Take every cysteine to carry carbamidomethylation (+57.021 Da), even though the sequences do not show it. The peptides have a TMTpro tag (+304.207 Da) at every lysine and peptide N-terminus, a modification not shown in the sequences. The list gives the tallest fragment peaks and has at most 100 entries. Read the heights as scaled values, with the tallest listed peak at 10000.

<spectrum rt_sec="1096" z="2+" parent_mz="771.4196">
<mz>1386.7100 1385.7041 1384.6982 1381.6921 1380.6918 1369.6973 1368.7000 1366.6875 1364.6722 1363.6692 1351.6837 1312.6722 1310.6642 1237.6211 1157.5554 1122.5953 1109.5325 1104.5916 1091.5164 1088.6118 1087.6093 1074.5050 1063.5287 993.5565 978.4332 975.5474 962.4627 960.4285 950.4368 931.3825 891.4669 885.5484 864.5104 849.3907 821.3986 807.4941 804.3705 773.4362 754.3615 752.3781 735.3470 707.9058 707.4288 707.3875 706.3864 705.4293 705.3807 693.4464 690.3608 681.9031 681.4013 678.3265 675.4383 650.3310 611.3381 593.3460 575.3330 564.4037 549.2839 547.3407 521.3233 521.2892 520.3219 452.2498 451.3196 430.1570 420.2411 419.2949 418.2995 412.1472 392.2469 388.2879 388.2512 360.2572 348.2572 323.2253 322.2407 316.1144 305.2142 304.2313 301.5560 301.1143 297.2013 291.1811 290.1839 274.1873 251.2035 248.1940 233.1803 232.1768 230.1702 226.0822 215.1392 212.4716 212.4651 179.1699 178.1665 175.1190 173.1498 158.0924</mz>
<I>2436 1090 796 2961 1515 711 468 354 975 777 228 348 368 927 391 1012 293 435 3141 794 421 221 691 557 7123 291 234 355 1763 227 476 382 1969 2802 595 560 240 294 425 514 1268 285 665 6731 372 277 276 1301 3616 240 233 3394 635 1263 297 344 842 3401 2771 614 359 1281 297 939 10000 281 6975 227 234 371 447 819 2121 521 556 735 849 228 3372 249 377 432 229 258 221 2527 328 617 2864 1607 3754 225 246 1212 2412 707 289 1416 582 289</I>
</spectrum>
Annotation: [(451.3196, "y1+ +K"), (564.4037, "y2+ +I"), (693.4464, "y3+ +E"), (807.4941, "y4+ +N"), (864.5104, "y5+ +G"), (993.5565, "y6+ +E"), (1122.5953, "y7+ +E"), (420.2411, "b1+ +D"), (549.2839, "b2+ +E"), (678.3265, "b3+ +E"), (735.3470, "b4+ +G"), (849.3907, "b5+ +N"), (978.4332, "b6+ +E"), (1091.5164, "b7+ +I"), (675.4383, "y3-H2O+"), (975.5474, "y6-H2O+"), (1104.5916, "y7-H2O+"), (960.4285, "b6-H2O+"), (392.2469, "a1+"), (521.2892, "a2+"), (650.3310, "a3+"), (821.3986, "a5+"), (950.4368, "a6+"), (1063.5287, "a7+"), (301.1143, "EGN internal"), (316.1144, "EEG internal"), (430.1570, "EEGN internal"), (305.2142, "intact tag")]
Best hit: DEEGNEIK
How sure: firm, 99%
Modified residues: only the fixed ones
Elemental formula: C53[13C]14H110N12[15N]4O24
Theoretical neutral mass: 1540.8230 Da
Error: +1.1 ppm
Bond coverage: 7 of 7
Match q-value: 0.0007
Measured neutral mass: 1540.825 Da
Residues the ladder does not order: none

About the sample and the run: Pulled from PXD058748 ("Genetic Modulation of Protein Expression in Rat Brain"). The sample material stems from Rattus norvegicus. The sample: material: whole brain. Peptides were generated by digestion with trypsin. Instrument: Orbitrap Fusion; fragmentation: HCD.